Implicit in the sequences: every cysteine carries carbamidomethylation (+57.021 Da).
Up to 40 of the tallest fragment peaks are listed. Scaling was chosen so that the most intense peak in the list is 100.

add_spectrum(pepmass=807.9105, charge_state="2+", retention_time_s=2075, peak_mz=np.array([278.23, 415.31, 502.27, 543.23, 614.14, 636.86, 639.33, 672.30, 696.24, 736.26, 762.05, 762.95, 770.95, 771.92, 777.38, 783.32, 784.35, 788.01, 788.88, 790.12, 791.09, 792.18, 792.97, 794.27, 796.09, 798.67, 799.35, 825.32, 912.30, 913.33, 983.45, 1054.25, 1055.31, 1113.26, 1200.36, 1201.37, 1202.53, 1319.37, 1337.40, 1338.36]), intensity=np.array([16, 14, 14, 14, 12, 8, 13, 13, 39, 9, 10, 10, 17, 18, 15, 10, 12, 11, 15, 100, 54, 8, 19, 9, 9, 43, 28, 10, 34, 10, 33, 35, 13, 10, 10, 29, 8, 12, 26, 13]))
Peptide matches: {"ATVAAFAASEGHSHPR(+6)": "99%"}
Mods: a heavy SILAC label on R16 | Formula: C63[13C]6H105N23O22 | Theoretical neutral mass: 1613.8006 Da | Mass error: +3.6 ppm | Intensity explained: 74% | Observed mass: 1613.806 Da
Explained peaks: 278.23 = y2 | 415.31 = y3 | 502.27 = y4 | 543.23 = b6-H2O | 614.14 = b7-H2O | 636.86 = y12++ | 639.33 = y5 | 672.30 = y13++ | 696.24 = y6 | 790.12 = b9 | 791.09 = b9 isotope | 798.67 = precursor-H2O++ | 825.32 = y7 | 912.30 = y8 | 913.33 = y8 isotope | 983.45 = y9 | 1054.25 = y10 | 1055.31 = y10 isotope | 1113.26 = b12 | 1200.36 = b13 | 1201.37 = y11 | 1202.53 = y11 isotope | 1319.37 = b14-H2O | 1337.40 = b14 | 1338.36 = b14 isotope

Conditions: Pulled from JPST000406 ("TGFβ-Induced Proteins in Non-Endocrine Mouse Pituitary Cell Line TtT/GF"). The material is from Mus musculus. The study asks which proteins are induced by TGFβ in the mouse pituitary cell line TtT/GF, which has folliculostellate and pericyte-like properties. SILAC was used: vehicle-treated cells in light medium were mixed with heavy-labelled cells treated with TGFβ or with the TGFβ receptor I inhibitor SB431542, in three experiments, with fractionated samples measured twice. Sample details: strain: TtT/GF; material: cultured cells; silac mix: vehicle (light) and SB431542 TGFβ receptor I inhibitor (heavy); fraction: fraction 17. Digestion: trypsin. Note that the instrument was LTQ Orbitrap. Low-resolution MS/MS; allow 0.5 m/z on fragment masses.